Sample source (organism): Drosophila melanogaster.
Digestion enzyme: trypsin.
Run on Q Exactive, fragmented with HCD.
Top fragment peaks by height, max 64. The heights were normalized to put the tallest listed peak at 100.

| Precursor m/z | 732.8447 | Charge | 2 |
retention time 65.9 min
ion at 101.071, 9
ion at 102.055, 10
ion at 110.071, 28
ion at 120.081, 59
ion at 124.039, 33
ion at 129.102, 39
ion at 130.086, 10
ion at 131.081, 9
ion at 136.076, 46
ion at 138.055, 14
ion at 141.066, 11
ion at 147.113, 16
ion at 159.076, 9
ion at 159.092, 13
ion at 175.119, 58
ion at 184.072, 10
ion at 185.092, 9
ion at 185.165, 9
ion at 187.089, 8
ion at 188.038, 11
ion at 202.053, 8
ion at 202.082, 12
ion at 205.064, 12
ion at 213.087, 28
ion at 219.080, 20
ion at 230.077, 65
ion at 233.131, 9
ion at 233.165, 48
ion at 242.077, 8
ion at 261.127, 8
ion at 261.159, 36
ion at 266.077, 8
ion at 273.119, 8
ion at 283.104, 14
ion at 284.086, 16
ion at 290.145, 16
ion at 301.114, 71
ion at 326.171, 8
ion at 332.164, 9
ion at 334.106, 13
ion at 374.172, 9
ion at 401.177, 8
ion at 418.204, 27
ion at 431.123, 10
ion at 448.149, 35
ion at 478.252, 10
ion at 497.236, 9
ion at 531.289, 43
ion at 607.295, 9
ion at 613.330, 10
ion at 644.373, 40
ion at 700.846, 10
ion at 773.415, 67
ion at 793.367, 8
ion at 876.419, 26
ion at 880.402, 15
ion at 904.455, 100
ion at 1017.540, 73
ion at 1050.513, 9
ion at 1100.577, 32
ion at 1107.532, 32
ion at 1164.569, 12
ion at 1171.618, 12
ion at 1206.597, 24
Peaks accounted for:
175.12: y1 +R
290.15: y2 +D
418.20: y3 +Q
531.29: y4 +L
644.37: y5 +I
773.42: y6 +E
904.46: y7 +M
1017.54: y8 +L
1164.57: y9 +M[Oxidation]
230.08: b2 +ND
301.11: b3 +A
448.15: b4 +M[Oxidation]
401.18: y3-NH3
1100.58: y9-CH4SO
1171.62: y10-CH4SO
283.10: b3-H2O
284.09: b3-NH3
431.12: b4-NH3
497.24: b5-CH4SO
202.08: a2
273.12: a3
700.85: parent-CH4SO(2+)
219.08: internal AM[Oxidation]
233.13: internal M[Oxidation]L-CO
261.13: internal M[Oxidation]L
332.16: internal AM[Oxidation]L
334.11: internal DAM[Oxidation]
374.17: internal LME
101.07: immonium Q
102.06: immonium E
Plausible peptides:
- NDAM[Oxidation]LMEILQDR (confidence 99%)
Modifications: oxidation on M4 | Precursor error: -0.0 ppm | Intensity explained: 57% | Organism: Drosophila melanogaster | Stretches of unproven order: N1-D2